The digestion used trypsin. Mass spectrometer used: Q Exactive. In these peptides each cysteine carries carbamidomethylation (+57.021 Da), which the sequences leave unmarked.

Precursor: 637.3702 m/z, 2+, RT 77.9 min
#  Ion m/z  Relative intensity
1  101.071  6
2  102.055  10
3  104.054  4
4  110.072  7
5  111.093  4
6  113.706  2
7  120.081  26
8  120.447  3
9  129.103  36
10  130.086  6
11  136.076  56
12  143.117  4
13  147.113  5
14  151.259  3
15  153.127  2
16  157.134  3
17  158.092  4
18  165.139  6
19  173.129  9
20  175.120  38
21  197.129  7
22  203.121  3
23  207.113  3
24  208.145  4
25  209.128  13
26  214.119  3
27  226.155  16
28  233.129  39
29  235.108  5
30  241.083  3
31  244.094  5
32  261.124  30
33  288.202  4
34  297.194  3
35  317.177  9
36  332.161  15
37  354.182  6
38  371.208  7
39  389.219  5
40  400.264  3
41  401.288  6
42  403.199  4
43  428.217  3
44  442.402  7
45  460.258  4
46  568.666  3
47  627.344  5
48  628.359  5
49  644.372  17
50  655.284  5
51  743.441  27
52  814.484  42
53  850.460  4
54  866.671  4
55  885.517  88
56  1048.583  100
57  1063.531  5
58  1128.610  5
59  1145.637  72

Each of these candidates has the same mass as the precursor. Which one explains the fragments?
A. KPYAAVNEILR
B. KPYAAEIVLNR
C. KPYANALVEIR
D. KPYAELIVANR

Option A.

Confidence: confident
Explained peaks: 1048.58 [y9] | 885.52 [y8] | 1145.64 [y10] | 136.08 [imm. Y] | 814.48 [y7] | 233.13 [int. PY-28] | 175.12 [y1] | 261.12 [int. PY] | 743.44 [y6] | 644.37 [y5] | 226.16 [b2] | 332.16 [int. PYA] | 209.13 [b2-17] | 102.06 [imm. E] | 371.21 [b3-18] | 401.29 [y3] | 627.34 [y5-17] | 628.36 [precursor-18^2] | 244.09 [int. NE] | 1128.61 [y10-17] | 235.11 [int. YA] | 389.22 [b3] | 158.09 [y1-17] | 460.26 [b4] | 208.15 [b2-18] | 288.20 [y2] | 403.20 [int. PYAA] | 207.11 [int. YA-28] | 214.12 [int. VN] | 428.22 [b8-18^2]